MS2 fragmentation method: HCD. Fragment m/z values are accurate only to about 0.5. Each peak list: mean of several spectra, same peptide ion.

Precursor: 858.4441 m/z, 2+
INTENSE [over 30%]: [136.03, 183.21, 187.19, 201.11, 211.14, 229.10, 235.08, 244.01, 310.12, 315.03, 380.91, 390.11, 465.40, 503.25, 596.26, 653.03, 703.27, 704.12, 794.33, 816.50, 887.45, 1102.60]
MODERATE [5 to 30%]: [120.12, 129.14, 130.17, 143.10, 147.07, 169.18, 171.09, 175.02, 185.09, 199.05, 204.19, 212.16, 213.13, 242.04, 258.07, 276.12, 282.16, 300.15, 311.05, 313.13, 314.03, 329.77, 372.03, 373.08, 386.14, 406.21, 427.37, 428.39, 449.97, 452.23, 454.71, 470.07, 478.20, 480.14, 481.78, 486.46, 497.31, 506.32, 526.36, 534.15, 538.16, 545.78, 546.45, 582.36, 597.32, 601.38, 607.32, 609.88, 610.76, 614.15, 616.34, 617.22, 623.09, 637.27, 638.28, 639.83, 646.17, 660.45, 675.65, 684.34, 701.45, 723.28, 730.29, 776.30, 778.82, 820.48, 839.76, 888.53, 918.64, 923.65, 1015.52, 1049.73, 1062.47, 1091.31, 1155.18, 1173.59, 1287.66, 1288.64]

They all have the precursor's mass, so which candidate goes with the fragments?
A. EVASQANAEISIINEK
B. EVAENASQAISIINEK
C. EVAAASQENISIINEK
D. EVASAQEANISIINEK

Candidate B, EVAENASQAISIINEK.

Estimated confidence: firm, 99%
Peak labels: y1 (147.07); a2 (201.11); b2-H2O (211.14); b2 (229.10); y2-H2O (258.07); y2 (276.12); b3-H2O (282.16); b3 (300.15); y3 (390.11); y4 (503.25); b6-H2O (596.26); b6 (614.15); y5 (616.34); b7-NH3 (684.34); y6 (703.27); y6 M+1 (704.12); y15++ (794.33); y7 (816.50); y8 (887.45); y8 M+1 (888.53); y9 (1015.52); y10 (1102.60); y11 (1173.59); y12 (1287.66); y12 M+1 (1288.64)